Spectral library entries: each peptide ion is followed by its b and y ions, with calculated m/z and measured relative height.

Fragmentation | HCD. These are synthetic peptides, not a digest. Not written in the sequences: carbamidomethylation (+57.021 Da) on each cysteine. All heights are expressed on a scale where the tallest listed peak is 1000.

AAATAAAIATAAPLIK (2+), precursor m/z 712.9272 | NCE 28
BEGIN PEAKS
1) 143.081(74) b2
2) 147.113(149) y1
3) 214.119(124) b3
4) 260.197(58) y2
5) 315.166(200) b4
6) 386.203(230) b5
7) 457.241(276) b6
8) 470.334(501) y4
9) 528.278(280) b7
10) 541.371(228) y5
11) 612.408(117) y6
12) 641.362(245) b8
13) 712.399(1000) b9
14) 784.493(793) y8
15) 884.484(41) b11
16) 897.577(509) y9
17) 968.614(384) y10
18) 1039.651(318) y11
19) 1110.688(156) y12
END PEAKS

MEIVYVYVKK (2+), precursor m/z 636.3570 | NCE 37
BEGIN PEAKS
1) 147.113(62) y1
2) 261.090(1000) b2
3) 275.208(247) y2
4) 374.174(193) b3
5) 374.276(124) y3
6) 400.239(6) y6(2+)
7) 473.243(23) b4
8) 537.340(183) y4
9) 636.408(94) y5
10) 735.375(5) b6
11) 799.471(230) y6
12) 898.540(165) y7
13) 1011.624(90) y8
14) 1140.666(35) y9
END PEAKS

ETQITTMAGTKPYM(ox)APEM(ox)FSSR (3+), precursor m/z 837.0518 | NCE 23
BEGIN PEAKS
1) 359.156(185) b3
2) 435.195(62) y7(2+)
3) 472.240(142) b4
4) 573.288(74) b5
5) 643.287(41) y5
6) 674.289(117) y11(2+)
7) 738.336(86) y12(2+)
8) 785.368(57) b14(2+)
9) 788.860(126) y13(2+)
10) 817.371(488) y14(2+)
11) 820.887(57) b15(2+)
12) 852.890(525) y15(2+)
13) 869.382(116) y7
14) 918.410(321) y16(2+)
15) 968.934(573) y17(2+)
16) 1019.458(1000) y18(2+)
17) 1076.000(332) y19(2+)
18) 1347.571(70) y11
19) 1475.666(50) y12
END PEAKS

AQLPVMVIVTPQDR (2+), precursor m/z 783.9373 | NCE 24
BEGIN PEAKS
1) 175.119(30) y1
2) 200.103(741) b2
3) 313.187(360) b3
4) 410.240(23) b4
5) 418.204(9) y3
6) 509.308(55) b5
7) 515.257(328) y4
8) 529.787(19) y9(2+)
9) 616.305(387) y5
10) 627.847(714) y11(2+)
11) 640.349(100) b6
12) 684.389(434) y12(2+)
13) 715.373(384) y6
14) 739.417(192) b7
15) 748.419(5) y13(2+)
16) 828.457(560) y7
17) 852.501(89) b8
18) 927.526(341) y8
19) 951.570(78) b9
20) 1052.617(48) b10
21) 1058.566(268) y9
22) 1157.635(71) y10
23) 1254.688(1000) y11
24) 1367.771(107) y12
END PEAKS

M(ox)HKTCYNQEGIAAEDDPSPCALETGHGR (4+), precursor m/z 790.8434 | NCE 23
BEGIN PEAKS
1) 232.140(73) y2
2) 285.102(60) b2
3) 369.199(37) y3
4) 426.221(70) y4
5) 527.268(108) y5
6) 540.224(165) b8(2+)
7) 549.261(625) y10(2+)
8) 604.745(405) b9(2+)
9) 633.255(441) b10(2+)
10) 641.304(912) y12(2+)
11) 656.311(182) y6
12) 689.798(611) b11(2+)
13) 698.817(242) y13(2+)
14) 725.316(584) b12(2+)
15) 737.331(85) y21(3+)
16) 756.331(314) y14(2+)
17) 760.835(253) b13(2+)
18) 769.395(166) y7
19) 775.345(105) y22(3+)
20) 820.852(345) y15(2+)
21) 825.356(163) b14(2+)
22) 840.432(69) y8
23) 856.371(790) y16(2+)
24) 882.869(152) b15(2+)
25) 891.889(1000) y17(2+)
26) 940.383(359) b16(2+)
27) 948.431(123) y18(2+)
28) 976.942(434) y19(2+)
29) 1000.463(100) y9
30) 1032.425(219) b18(2+)
31) 1041.463(137) y20(2+)
32) 1097.516(279) y10
33) 1184.548(60) y11
34) 1208.482(52) b9
35) 1281.600(110) y12
END PEAKS

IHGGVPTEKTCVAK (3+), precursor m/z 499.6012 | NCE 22
BEGIN PEAKS
1) 147.113(34) y1
2) 218.150(15) y2
3) 251.150(297) b2
4) 308.172(12) b3
5) 353.699(22) y6(2+)
6) 365.193(5) b4
7) 418.221(8) y7(2+)
8) 460.253(6) b9(2+)
9) 464.262(53) b5
10) 477.249(10) y4
11) 517.271(118) y9(2+)
12) 566.805(6) y10(2+)
13) 578.297(46) y5
14) 590.793(17) b11(2+)
15) 595.316(36) y11(2+)
16) 623.827(1000) y12(2+)
17) 640.327(13) b12(2+)
18) 662.362(76) b7
19) 675.845(43) b13(2+)
20) 692.356(46) y13(2+)
21) 706.392(23) y6
22) 791.405(26) b8
23) 835.434(16) y7
24) 936.482(11) y8
END PEAKS